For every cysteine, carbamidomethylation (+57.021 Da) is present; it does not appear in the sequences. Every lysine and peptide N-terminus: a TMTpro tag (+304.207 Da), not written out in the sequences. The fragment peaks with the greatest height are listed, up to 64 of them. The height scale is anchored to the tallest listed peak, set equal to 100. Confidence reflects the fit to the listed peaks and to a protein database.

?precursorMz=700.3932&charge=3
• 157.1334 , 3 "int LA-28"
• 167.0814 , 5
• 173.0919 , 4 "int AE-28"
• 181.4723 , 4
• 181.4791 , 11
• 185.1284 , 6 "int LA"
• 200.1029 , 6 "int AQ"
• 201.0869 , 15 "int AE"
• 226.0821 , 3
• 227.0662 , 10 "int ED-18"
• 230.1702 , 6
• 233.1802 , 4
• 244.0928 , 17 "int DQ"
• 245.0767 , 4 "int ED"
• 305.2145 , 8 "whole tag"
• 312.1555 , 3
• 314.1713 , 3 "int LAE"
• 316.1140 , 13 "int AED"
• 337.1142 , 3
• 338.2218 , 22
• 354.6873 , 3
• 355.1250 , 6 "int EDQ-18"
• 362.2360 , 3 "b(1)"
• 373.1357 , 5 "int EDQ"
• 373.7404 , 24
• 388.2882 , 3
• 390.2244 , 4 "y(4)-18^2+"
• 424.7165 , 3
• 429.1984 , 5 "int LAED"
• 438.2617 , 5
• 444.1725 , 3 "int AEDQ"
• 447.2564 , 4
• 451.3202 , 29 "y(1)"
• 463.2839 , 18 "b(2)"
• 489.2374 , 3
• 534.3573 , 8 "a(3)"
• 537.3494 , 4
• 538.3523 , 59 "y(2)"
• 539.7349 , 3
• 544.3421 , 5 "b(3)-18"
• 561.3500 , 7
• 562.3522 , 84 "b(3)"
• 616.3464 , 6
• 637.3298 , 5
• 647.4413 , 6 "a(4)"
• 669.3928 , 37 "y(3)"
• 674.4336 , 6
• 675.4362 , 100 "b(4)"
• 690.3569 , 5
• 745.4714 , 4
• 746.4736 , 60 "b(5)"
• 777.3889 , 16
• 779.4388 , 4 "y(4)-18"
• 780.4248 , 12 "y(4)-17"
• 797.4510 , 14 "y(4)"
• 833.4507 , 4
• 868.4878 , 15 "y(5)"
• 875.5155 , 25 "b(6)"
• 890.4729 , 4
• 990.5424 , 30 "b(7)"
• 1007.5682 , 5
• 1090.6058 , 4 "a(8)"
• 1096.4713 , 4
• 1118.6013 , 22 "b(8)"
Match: GTVLAEDQLAQMSK, 99%
PTMs: only the fixed ones | Chemical formula: C78[13C]14H157N19[15N]4O29S | Calculated monoisotopic mass: 2098.1589 Da | Intensity explained: 78% | Backbone bonds with an ion: 13 of 13 | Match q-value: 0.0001 | Residues the ladder does not order: none

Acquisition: Organisms in this study: Homo sapiens and Mus musculus. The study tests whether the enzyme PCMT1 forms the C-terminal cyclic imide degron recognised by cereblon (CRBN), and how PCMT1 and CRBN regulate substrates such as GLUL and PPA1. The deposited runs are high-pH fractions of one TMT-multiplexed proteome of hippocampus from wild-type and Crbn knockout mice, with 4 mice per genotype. Recorded for this sample: run type: fraction series; material: hippocampus; tmt channels: wild type and Crbn knockout mice (4 each); fraction: 7. The peptides come from proteins digested with trypsin. MS/MS on Orbitrap Eclipse, fragmentation by HCD.